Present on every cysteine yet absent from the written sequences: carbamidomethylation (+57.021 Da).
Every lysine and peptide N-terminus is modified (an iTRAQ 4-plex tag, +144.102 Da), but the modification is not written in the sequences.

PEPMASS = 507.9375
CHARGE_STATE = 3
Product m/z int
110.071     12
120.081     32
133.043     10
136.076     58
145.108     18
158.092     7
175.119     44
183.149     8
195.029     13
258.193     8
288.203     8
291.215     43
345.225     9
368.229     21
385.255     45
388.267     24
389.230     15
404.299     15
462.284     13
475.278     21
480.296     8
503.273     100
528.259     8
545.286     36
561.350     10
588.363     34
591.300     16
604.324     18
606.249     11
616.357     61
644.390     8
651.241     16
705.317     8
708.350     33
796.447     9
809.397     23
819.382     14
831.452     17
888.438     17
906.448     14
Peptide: PFNLPTYCPLR (confident, 99%)
Modified residues: only the fixed ones
Formula: C68[13C]3H108N17[15N]O17S
Matched intensity: 69%
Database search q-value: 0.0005
Protein: Coiled-coil domain-containing protein 116 (Ccdc116, Q80X53)
Protein positions: 285-295
Species: Mus musculus
Precursor neutral mass: 1520.791 Da
Order not shown by the fragments: P1-F2
Interpreted peaks:
503.273: b3
616.357: b4
136.076: Y immonium
385.255: y3
175.119: y1
545.286: y4
588.363: a4
708.350: y5
120.081: F immonium
809.397: y6
475.278: a3
368.229: y3-17
145.108: whole tag
888.438: y7-18
389.230: b2
906.448: y7
133.043: C(cam) immonium
796.447: b6-18
288.203: y2
528.259: y4-17
158.092: y1-17

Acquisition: This one is from Mus musculus. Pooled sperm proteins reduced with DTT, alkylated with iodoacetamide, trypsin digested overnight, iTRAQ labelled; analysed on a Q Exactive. The enzyme used for digestion was trypsin. Instrument: Q Exactive.